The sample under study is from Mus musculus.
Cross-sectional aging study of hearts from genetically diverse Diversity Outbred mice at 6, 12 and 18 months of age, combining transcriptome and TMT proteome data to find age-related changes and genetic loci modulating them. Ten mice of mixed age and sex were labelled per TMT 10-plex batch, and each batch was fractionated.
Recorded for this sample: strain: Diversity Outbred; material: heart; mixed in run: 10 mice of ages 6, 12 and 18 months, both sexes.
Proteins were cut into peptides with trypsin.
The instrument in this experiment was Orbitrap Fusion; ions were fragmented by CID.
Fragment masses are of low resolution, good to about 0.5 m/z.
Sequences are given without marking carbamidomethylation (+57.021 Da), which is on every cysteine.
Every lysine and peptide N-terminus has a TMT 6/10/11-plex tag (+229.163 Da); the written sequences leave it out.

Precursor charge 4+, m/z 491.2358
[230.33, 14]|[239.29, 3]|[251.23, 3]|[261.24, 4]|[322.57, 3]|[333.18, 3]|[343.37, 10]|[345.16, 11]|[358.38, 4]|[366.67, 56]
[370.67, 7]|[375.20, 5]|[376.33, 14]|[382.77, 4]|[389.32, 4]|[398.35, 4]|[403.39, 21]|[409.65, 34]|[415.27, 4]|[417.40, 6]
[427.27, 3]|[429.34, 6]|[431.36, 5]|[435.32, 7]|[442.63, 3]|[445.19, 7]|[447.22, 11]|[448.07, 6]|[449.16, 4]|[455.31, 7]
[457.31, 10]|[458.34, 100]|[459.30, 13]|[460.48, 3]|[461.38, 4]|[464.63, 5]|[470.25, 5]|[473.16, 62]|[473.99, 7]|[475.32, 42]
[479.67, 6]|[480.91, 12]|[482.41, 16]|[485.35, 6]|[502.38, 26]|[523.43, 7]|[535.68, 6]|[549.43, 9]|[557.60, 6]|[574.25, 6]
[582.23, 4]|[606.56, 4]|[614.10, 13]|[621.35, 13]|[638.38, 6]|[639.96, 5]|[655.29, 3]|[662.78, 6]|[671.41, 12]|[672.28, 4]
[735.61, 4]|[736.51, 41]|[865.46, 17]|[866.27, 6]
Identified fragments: 376.33 (y1 +K); 523.43 (y2 +M[Oxidation]); 549.43 (y6^2); 614.10 (y7^2 +E); 671.41 (y8^2 +D); 343.37 (b1 +I); 458.34 (b2 +D); 621.35 (b3 +Y); 736.51 (b4 +D); 865.46 (b5 +E); 459.30 (b2 13C); 866.27 (b5 13C)
Rank 1: IDYDEFLEFM[Oxidation]K plus a calcium ion in place of two protons (+37.947 Da), site not determined (90%)
Source protein: Troponin C, slow skeletal and cardiac muscles (Tnnc1, P19123)
Organism: Mus musculus
Neutral mass: 1960.914 Da